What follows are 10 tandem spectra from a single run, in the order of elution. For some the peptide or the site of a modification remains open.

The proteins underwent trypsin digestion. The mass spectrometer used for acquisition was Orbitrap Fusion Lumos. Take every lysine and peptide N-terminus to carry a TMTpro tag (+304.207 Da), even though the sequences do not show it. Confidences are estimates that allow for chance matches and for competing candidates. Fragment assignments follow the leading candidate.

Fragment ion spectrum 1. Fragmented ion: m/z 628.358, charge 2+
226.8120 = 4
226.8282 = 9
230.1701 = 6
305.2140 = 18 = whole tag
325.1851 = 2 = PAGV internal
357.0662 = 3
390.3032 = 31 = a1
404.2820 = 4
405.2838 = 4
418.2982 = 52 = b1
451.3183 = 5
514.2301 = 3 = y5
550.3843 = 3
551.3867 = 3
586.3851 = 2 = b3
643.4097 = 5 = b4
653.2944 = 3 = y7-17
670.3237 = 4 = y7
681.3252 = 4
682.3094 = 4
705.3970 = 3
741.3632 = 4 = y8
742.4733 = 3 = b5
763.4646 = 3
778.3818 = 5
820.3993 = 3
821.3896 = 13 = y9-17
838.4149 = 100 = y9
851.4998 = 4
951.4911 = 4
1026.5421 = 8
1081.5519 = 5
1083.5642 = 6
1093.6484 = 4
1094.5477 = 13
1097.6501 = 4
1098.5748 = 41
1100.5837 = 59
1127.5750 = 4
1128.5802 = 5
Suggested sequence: IPAGVGN[Ammonia-loss]GQR 0.45; IPAGVGNGQ[Ammonia-loss]R 0.25
The site of the modification is ambiguous.

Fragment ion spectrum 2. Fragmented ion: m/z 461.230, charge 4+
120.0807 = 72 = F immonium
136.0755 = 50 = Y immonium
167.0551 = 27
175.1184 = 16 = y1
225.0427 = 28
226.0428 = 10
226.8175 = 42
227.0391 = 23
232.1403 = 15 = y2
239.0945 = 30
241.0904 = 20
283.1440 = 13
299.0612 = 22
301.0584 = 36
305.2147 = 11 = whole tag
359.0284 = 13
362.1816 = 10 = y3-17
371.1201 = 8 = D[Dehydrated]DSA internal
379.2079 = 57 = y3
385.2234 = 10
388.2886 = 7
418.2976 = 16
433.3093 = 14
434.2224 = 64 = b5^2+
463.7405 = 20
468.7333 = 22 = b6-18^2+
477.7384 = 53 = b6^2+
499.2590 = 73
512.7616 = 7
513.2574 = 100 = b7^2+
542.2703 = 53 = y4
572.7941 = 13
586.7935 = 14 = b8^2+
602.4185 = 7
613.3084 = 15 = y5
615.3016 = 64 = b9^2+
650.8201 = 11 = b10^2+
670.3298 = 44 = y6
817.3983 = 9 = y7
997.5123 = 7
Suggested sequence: RHGD[Dehydrated]DSAFGAYFGR 0.45; RHGDD[Dehydrated]SAFGAYFGR 0.45
The site of the modification is ambiguous.

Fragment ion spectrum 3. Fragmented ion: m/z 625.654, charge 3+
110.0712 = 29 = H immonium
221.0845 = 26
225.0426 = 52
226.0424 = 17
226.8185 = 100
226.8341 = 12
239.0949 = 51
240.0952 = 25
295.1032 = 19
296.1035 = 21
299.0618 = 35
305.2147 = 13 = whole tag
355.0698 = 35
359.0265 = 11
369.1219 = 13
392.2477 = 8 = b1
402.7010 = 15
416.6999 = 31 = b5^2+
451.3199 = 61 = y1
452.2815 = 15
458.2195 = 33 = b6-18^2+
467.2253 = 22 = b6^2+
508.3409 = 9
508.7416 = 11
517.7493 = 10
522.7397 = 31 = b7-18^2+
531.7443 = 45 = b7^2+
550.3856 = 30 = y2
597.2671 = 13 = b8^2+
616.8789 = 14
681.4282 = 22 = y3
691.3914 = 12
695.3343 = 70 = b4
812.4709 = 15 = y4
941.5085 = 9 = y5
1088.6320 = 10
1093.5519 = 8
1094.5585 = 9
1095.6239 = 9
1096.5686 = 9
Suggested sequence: SMGDHTEMMVK picked at isotope +1 0.99

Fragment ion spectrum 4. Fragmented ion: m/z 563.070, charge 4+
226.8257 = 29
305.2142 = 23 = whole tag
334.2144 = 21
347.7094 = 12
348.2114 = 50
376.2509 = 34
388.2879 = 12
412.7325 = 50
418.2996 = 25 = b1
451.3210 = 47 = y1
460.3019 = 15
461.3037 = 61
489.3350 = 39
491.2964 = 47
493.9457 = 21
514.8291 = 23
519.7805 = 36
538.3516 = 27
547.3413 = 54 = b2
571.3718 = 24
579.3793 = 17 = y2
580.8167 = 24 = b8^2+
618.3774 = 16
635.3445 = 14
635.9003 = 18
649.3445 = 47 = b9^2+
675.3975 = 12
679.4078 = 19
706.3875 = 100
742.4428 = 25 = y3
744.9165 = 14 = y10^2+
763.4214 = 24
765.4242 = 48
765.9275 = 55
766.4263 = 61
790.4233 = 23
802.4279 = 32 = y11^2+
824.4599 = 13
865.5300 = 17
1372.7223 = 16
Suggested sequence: IEVN[Deamidated]GEGRHPLYQK 0.98

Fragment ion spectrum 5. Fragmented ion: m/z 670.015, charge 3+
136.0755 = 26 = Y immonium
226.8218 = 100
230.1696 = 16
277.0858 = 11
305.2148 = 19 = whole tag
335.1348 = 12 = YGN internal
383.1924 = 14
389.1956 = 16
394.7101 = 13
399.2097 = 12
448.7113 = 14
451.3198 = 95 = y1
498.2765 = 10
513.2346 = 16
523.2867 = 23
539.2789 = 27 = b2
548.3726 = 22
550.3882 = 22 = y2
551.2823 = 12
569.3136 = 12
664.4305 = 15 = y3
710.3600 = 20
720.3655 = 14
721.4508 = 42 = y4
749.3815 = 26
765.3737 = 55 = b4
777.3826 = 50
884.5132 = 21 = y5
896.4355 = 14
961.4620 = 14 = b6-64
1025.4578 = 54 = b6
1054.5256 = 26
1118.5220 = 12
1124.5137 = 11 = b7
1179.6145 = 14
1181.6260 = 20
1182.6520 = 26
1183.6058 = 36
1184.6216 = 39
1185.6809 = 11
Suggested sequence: M[Oxidation]SPEMEVYGNVK 0.90

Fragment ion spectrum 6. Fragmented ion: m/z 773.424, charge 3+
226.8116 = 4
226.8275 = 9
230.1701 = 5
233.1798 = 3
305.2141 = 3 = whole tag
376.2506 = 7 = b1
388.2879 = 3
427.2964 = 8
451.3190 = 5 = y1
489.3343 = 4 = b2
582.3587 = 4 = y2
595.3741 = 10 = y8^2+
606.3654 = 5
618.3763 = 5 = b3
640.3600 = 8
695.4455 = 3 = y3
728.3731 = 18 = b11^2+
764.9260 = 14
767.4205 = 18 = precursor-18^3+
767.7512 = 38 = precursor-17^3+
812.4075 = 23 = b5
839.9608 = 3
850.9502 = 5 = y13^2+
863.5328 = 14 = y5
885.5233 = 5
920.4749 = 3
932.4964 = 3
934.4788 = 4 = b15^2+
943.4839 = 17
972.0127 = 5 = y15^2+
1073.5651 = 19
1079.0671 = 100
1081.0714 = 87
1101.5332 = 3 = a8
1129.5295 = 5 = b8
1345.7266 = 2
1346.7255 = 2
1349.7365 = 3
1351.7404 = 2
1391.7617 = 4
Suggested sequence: ALEGDTSEIGRPAIMK with a sodium ion in place of a proton (+21.982 Da) (unlocalised) 0.90

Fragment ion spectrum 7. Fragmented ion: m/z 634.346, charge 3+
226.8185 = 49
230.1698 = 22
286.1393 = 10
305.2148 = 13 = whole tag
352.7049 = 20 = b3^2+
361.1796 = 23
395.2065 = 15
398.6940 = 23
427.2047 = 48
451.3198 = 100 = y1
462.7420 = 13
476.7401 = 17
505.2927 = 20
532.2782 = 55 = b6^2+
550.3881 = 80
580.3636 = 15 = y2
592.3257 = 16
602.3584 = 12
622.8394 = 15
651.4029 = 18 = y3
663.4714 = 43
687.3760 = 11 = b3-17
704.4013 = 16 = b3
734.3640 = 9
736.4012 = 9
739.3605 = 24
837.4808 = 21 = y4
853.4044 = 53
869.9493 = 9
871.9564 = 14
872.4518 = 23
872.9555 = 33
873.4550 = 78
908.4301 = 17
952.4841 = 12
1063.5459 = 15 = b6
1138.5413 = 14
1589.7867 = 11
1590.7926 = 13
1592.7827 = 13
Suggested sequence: QRDPFDWAEK picked at isotope +1 0.99

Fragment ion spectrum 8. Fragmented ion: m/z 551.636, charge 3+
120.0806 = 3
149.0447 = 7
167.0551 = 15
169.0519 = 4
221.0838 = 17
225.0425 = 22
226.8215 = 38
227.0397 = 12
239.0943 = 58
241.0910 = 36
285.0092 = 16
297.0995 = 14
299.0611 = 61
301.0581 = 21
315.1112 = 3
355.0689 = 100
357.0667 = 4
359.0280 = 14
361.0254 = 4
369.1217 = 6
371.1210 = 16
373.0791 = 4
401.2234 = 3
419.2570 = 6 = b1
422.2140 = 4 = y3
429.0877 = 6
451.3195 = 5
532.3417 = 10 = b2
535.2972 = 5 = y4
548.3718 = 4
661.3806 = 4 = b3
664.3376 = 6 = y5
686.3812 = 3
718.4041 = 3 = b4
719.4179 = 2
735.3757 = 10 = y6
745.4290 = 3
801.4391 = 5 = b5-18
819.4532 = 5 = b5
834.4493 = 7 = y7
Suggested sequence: NIEGTVAEIGW[Trp->Kynurenin]R 0.40

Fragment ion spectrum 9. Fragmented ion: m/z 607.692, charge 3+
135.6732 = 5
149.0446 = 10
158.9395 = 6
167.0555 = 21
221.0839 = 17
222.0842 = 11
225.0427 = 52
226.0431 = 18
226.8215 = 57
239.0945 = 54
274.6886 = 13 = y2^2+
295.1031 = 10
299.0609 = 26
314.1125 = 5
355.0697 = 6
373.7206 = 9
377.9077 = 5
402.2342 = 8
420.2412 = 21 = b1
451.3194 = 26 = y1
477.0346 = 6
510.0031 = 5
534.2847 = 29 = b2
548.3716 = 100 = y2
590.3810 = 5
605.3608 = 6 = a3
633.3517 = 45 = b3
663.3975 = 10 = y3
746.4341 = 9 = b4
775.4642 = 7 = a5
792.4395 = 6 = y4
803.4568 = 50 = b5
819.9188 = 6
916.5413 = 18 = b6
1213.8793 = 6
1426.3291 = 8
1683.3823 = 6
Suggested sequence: N[Deamidated]NVIGLLEDPK 0.98

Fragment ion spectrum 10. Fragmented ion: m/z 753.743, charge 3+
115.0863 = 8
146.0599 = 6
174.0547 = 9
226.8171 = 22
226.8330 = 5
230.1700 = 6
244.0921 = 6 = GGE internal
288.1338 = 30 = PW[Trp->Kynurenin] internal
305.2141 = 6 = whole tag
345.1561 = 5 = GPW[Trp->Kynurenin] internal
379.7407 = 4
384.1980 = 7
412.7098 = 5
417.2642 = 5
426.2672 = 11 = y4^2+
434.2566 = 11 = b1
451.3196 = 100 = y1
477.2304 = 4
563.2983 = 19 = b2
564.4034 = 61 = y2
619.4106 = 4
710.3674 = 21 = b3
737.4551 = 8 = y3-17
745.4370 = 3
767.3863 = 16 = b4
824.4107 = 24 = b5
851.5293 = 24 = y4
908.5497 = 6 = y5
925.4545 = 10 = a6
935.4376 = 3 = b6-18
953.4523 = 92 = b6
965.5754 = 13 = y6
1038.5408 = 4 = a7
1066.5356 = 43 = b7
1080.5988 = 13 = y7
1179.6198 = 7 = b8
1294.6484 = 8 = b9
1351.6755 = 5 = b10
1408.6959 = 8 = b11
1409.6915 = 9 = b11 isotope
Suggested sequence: EEFGGELIDGGPW[Trp->Kynurenin]LK 0.90